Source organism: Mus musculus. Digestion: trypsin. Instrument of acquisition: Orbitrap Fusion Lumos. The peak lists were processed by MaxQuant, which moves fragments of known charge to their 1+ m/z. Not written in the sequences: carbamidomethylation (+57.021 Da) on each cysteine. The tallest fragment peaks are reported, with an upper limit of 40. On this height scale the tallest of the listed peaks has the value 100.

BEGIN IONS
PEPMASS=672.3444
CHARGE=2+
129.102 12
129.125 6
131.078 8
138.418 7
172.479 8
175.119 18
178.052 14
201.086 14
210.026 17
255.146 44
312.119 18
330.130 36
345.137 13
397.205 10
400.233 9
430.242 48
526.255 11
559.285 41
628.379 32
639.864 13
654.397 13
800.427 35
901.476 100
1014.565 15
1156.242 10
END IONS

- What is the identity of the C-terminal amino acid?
  R, arginine.

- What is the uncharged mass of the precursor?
  Evaluating 2 × (m/z − 1.00728) gives 1342.674 Da.

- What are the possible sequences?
  EAEITQIEPTGR (confident)

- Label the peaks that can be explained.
  175.119  y1
201.086  b2
312.119  b3-H2O
330.130  b3
430.242  y4
526.255  b5-H2O
559.285  y5
800.427  y7
901.476  y8
1014.565  y9

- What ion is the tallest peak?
  m/z 901.476 is y8: the last 8 residues (TQIEPTGR), charge 1+.